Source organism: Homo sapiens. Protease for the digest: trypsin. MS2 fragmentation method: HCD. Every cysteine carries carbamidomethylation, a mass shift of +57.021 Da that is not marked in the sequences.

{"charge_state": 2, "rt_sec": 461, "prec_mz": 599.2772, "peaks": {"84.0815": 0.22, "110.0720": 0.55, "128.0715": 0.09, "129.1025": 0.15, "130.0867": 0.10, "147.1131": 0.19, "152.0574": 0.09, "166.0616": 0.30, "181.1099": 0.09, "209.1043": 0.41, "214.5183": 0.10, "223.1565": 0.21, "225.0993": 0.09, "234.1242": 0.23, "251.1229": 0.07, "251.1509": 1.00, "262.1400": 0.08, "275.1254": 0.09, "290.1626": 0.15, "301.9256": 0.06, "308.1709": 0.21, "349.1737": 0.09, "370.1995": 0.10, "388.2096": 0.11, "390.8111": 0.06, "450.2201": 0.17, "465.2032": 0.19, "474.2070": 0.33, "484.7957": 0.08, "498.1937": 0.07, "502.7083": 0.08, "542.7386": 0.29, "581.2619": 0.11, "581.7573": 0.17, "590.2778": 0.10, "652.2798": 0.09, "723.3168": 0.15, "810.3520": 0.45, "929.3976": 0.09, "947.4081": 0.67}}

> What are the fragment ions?
* 147.11 = y1 +K
* 262.14 = y2 +D
* 349.17 = y3 +S
* 450.22 = y4 +T
* 652.28 = y6 +SD
* 723.32 = y7 +A
* 810.35 = y8 +S
* 947.41 = y9 +H
* 474.21 = y9++
* 542.74 = y10++ +H
* 251.15 = b2 +LH
* 388.21 = b3 +H
* 129.10 = y1-H2O
* 130.09 = y1-NH3
* 929.40 = y9-H2O
* 465.20 = y9-H2O++
* 370.20 = b3-H2O
* 223.16 = a2
* 590.28 = p-H2O++
* 225.10 = int. HS
* 275.13 = int. HH
* 84.08 = immonium K-NH3
* 110.07 = immonium H

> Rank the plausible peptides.
LHHSASDTSDK
Confidence in the match: near certain, 99%